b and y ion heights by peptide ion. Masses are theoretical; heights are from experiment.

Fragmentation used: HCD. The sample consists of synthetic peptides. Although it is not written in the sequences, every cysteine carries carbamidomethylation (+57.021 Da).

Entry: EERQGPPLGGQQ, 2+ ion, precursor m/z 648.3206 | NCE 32
* 147.076(100%) <y1>
* 259.092(1%) <b2>
* 275.135(12%) <y2>
* 332.156(7%) <y3>
* 349.167(11%) <b6 2+>
* 389.178(23%) <y4>
* 397.693(12%) <b7 2+>
* 415.194(25%) <b3>
* 454.235(5%) <b8 2+>
* 482.746(4%) <b9 2+>
* 502.262(5%) <y5>
* 511.257(5%) <b10 2+>
* 543.252(21%) <b4>
* 575.286(4%) <b11 2+>
* 583.799(1%) <y11 2+>
* 599.315(18%) <y6>
* 600.274(49%) <b5>
* 696.367(40%) <y7>
* 697.326(23%) <b6>
* 753.389(7%) <y8>
* 794.379(10%) <b7>
* 907.463(78%) <b8>
* 964.485(49%) <b9>
* 1021.506(41%) <b10>
* 1037.549(9%) <y10>
* 1149.565(30%) <b11>

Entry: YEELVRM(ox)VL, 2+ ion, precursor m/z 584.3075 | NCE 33
* 132.102(54%) <y1>
* 293.113(79%) <b2>
* 422.156(40%) <b3>
* 534.307(40%) <y4>
* 633.375(42%) <y5>
* 875.502(100%) <y7>
* 1004.544(31%) <y8>

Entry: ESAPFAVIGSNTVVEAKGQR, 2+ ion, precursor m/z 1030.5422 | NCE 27
* 175.119(6%) <y1>
* 360.199(20%) <y3>
* 488.294(10%) <y4>
* 532.240(3%) <b5>
* 559.331(18%) <y5>
* 603.277(15%) <b6>
* 679.873(7%) <y13 2+>
* 688.374(16%) <y6>
* 702.346(26%) <b7>
* 729.407(8%) <y14 2+>
* 764.926(8%) <y15 2+>
* 787.442(20%) <y7>
* 815.430(12%) <b8>
* 872.451(4%) <b9>
* 886.510(8%) <y8>
* 886.986(77%) <y17 2+>
* 922.505(15%) <y18 2+>
* 987.558(8%) <y9>
* 1101.601(12%) <y10>
* 1188.633(23%) <y11>
* 1245.655(100%) <y12>
* 1358.739(92%) <y13>
* 1457.807(31%) <y14>
* 1528.844(8%) <y15>

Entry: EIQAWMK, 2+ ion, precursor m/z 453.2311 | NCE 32
* 147.113(74%) <y1>
* 243.134(9%) <b2>
* 278.153(100%) <y2>
* 332.168(3%) <y5 2+>
* 388.710(4%) <y6 2+>
* 464.233(58%) <y3>
* 535.270(95%) <y4>
* 663.328(65%) <y5>
* 776.412(4%) <y6>

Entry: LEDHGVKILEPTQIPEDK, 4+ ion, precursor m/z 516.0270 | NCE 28
* 147.113(3%) <y1>
* 243.134(6%) <b2>
* 244.621(20%) <y4 2+>
* 262.140(18%) <y2>
* 301.163(1%) <y5 2+>
* 358.161(1%) <b3>
* 378.877(1%) <b10 3+>
* 391.182(4%) <y3>
* 411.228(7%) <b11 3+>
* 444.910(8%) <b12 3+>
* 446.748(2%) <b8 2+>
* 464.243(1%) <y8 2+>
* 487.596(1%) <b13 3+>
* 488.235(100%) <y4>
* 495.220(2%) <b4>
* 503.290(2%) <b9 2+>
* 567.811(18%) <b10 2+>
* 601.319(22%) <y5>
* 616.338(5%) <b11 2+>
* 650.006(4%) <y17 3+>
* 651.310(8%) <b6>
* 666.862(16%) <b12 2+>
* 729.378(7%) <y6>
* 730.891(26%) <b13 2+>
* 779.405(3%) <b7>
* 787.433(1%) <b14 2+>
* 830.425(1%) <y7>
* 892.489(3%) <b8>
* 1005.573(3%) <b9>
* 1134.615(6%) <b10>